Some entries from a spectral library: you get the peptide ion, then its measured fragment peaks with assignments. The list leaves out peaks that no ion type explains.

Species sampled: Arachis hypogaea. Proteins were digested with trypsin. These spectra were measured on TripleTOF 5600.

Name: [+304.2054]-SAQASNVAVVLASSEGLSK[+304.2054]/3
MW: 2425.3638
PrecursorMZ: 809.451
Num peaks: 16
305.210 32 tag ion
392.246 14 b1
451.320 59 y1
463.288 17 b2
538.339 43 y2
591.334 30 b3
662.378 16 b4
708.461 28 y4
845.444 23 b6-H2O
863.463 58 b6
924.524 20 y6
962.511 23 b7
1033.552 100 b8
1082.593 24 y8
1195.673 15 y9
1231.689 33 b10
Estimated confidence: 99%

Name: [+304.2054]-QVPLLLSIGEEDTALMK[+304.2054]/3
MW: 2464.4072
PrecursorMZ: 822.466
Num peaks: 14
300.154 13 internal IGE
305.211 28 tag ion
405.278 16 a1
433.269 69 b1
451.318 60 y1
504.350 23 a2
532.341 100 b2
582.358 15 y2
695.438 31 y3
742.489 11 b4
855.560 13 b5
968.644 28 b6
1055.664 13 b7
1150.754 18 b8-H2O
Estimated confidence: 99%